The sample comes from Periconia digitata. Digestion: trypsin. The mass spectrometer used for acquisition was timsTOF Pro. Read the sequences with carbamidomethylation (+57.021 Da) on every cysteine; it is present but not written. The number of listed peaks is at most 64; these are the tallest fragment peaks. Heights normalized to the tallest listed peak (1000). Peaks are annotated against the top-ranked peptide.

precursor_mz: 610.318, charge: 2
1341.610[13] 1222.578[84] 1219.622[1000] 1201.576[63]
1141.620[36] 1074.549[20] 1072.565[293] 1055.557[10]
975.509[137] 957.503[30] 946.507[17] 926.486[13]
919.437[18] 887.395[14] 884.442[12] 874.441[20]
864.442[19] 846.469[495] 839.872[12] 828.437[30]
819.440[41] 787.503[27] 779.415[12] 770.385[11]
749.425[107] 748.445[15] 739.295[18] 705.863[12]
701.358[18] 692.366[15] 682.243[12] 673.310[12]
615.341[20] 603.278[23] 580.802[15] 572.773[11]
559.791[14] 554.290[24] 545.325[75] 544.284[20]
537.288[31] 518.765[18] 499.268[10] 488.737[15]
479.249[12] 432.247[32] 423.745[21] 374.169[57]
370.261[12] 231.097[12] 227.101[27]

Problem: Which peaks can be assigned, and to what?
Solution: [(432.247, "y4"), (545.325, "y5 +L"), (749.425, "y7 +GF"), (846.469, "y8 +P"), (423.745, "y8^2"), (975.509, "y9 +E"), (1072.565, "y10 +P"), (374.169, "b3 +FPE"), (957.503, "y9-H2O"), (479.249, "y9-H2O^2"), (1055.557, "y10-NH3"), (770.385, "b7-H2O"), (227.101, "int PE")]

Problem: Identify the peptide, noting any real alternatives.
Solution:
1) FPEPGFLEGVK (0.99)